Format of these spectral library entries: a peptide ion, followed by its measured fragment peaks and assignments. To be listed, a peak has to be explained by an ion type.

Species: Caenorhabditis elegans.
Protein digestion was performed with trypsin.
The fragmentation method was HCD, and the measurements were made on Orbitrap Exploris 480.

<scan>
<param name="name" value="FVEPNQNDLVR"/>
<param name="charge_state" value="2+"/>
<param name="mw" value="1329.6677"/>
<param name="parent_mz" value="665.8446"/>
<mz_values>120.0801 175.1178 199.1065 209.0912 212.1023 219.1478 227.1010 247.1424 274.1859 340.1600 376.1829 387.2721 429.7234 469.7337 478.2483 502.2955 616.3356 727.3703 744.3950 841.4079 858.4418 938.4667 955.4897 1066.5168 1084.5289</mz_values>
<intensity_values>49 16 11 4 5 85 12 46 6 4 9 8 3 7 45 5 10 3 8 4 14 4 100 10 30</intensity_values>
<annotation>"immonium F" "y_1" "internal EP-CO" "internal EP-H2O" "internal PN" "a_2" "internal EP" "b_2" "y_2" "internal PNQ" "b_3" "y_3" "y_7++" "y_8-NH3++" "y_8++" "y_4" "y_5" "y_6-NH3" "y_6" "y_7-NH3" "y_7" "y_8-NH3" "y_8" "y_9-H2O" "y_9"</annotation>
</scan>
Chance of being right: 90%

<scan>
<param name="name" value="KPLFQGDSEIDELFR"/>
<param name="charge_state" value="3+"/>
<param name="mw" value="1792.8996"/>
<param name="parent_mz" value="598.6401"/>
<mz_values>120.0804 173.0556 175.1185 183.1478 189.0854 199.0706 211.1417 217.0804 226.1534 229.1167 245.0759 305.1590 321.2282 322.1852 339.2376 358.1590 358.2088 393.7071 418.2466 435.2701 437.2263 486.3082 493.2408 546.3004 564.3107 614.3633 661.3270 671.3869 679.3369 786.4059 792.4200 855.4316 856.4197 873.4446 903.4512 921.4676 974.4866 984.4752 1002.4843 1008.4894</mz_values>
<intensity_values>10 3 10 2 2 8 3 10 5 5 6 5 4 14 7 4 3 2 2 18 5 9 2 4 29 6 4 3 100 14 41 6 8 13 3 5 4 10 46 5</intensity_values>
<annotation>"immonium F" "internal GD" "y_1" "internal PL-CO" "internal SE-CO" "internal SE-H2O" "internal PL" "internal SE" "b_2" "internal ID" "internal DE" "y_2-NH3" "b_3-H2O" "y_2" "b_3" "internal EID" "internal PLF" "b_7++" "y_3-NH3" "y_3" "b_8++" "b_4" "b_9-NH3++" "y_4-H2O" "y_4" "b_5" "y_5-H2O" "b_6" "y_5" "b_7" "y_6" "b_8-H2O" "b_8-NH3" "b_8" "y_7-H2O" "y_7" "a_9" "b_9-H2O" "b_9" "y_8"</annotation>
</scan>
Chance of being right: 99%

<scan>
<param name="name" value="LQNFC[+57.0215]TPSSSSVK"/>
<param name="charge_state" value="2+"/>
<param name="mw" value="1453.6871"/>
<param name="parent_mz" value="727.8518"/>
<mz_values>120.0802 129.1020 130.0861 133.0430 147.1122 214.1536 225.1224 234.1215 242.1490 243.1069 246.1791 262.0852 262.1176 333.2126 339.1655 356.1913 390.1752 420.2447 422.1474 475.2673 486.2355 503.2593 507.2742 594.3029 662.2990 671.3000 691.3586 719.3320 774.3959 792.4046 935.4131 952.4356 1099.5026 1195.5416 1196.5282 1213.5475 1324.5736</mz_values>
<intensity_values>11 9 5 6 15 5 30 17 96 10 4 5 9 5 7 35 6 6 4 8 4 10 10 5 12 3 100 8 5 47 6 66 38 6 10 86 9</intensity_values>
<annotation>"immonium F" "y_1-H2O" "y_1-NH3" "immonium C(cam)" "y_1" "a_2" "b_2-NH3" "internal NF-CO" "b_2" "internal QN" "y_2" "internal C[+57.0215]T" "internal NF" "y_3" "b_3-NH3" "b_3" "internal QNF" "y_4" "internal NFC[+57.0215]" "a_4" "b_4-NH3" "b_4" "y_5" "y_6" "y_12-H2O++" "y_12++" "y_7" "precursor-NH3++" "y_8-H2O" "y_8" "y_9-NH3" "y_9" "y_10" "y_11-H2O" "y_11-NH3" "y_11" "y_12-NH3"</annotation>
</scan>
Chance of being right: 99%

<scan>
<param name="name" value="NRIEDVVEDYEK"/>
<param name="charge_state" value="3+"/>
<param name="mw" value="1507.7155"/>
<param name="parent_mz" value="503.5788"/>
<mz_values>129.1014 130.0855 136.0751 147.1119 201.1217 211.1066 227.0647 229.1172 245.0756 254.1239 258.1431 271.1493 276.1547 293.1125 314.6546 344.1427 384.2344 408.1388 439.2161 513.2748 554.2437 611.2755 628.3015 665.2721 683.2834 709.3522 727.3691 782.3546 826.4370</mz_values>
<intensity_values>8 7 12 16 3 3 2 4 5 2 9 5 11 3 3 3 4 4 12 6 16 3 100 13 44 2 48 23 4</intensity_values>
<annotation>"y_1-H2O" "y_1-NH3" "immonium Y" "y_1" "internal VE-CO" "y_3-H2O++" "internal ED-H2O" "internal VE" "internal ED" "b_2-NH3" "y_2-H2O" "b_2" "y_2" "internal YE" "b_5++" "internal EDV" "b_3" "internal EDY" "y_3" "b_4" "y_4" "b_5-NH3" "b_5" "y_5-H2O" "y_5" "b_6-H2O" "b_6" "y_6" "b_7"</annotation>
</scan>
Chance of being right: 99%

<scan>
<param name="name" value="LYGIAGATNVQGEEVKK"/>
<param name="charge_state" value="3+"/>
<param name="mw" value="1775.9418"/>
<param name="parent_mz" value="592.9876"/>
<mz_values>129.1016 136.0750 143.1171 147.1120 171.1113 216.0957 249.1586 277.1523 334.1745 665.8491 689.3796 750.8990 800.4217 817.4332 832.4376 1030.5608 1131.6049</mz_values>
<intensity_values>65 100 28 20 14 9 60 11 26 26 20 19 13 10 11 10 13</intensity_values>
<annotation>"y_1-H2O" "immonium Y" "internal GI-CO" "y_1" "internal GI" "internal TN" "a_2" "b_2" "b_3" "y_13++" "y_6" "y_15++" "y_7-NH3" "y_7" "y_16++" "y_9" "y_10"</annotation>
</scan>
Chance of being right: 99%